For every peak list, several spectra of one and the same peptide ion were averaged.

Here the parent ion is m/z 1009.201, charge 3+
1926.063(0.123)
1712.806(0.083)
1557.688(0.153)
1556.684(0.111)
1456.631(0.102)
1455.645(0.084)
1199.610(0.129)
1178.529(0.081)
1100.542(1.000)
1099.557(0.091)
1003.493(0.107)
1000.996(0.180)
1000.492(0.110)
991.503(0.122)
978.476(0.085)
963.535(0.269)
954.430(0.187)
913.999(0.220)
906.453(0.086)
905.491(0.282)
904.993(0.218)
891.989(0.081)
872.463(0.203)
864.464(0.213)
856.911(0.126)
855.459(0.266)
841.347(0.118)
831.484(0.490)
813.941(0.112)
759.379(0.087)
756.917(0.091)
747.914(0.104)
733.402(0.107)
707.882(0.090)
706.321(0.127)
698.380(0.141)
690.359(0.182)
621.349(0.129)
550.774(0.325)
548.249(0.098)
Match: LVHRDPLPGAQQTVNTVVPPSLSAHC(triox)LK
Estimated confidence: probable
PTMs: trioxidation on C26
Monoisotopic mass: 3024.5815 Da
Protein: Magnesium-transporting ATPase, P-type 1 (mgtA, P0ABB8)
Protein positions: 17-44
Peak labels:
m/z 548.249: y4+
m/z 550.774: y10++
m/z 621.349: b5+
m/z 698.380: b13-H2O++
m/z 706.321: y6+
m/z 747.914: b14-H2O++
m/z 756.917: b14++
m/z 813.941: b15++
m/z 831.484: b7+
m/z 855.459: b16-H2O++
m/z 864.464: b16++
m/z 904.993: b17-H2O++
m/z 905.491: b17-NH3++
m/z 913.999: b17++
m/z 963.535: b18++
m/z 1003.493: y9+
m/z 1100.542: y10+
m/z 1199.610: y11+
m/z 1926.063: b18+

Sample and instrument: The sample was prepared from Escherichia coli. Fragmentation type: HCD.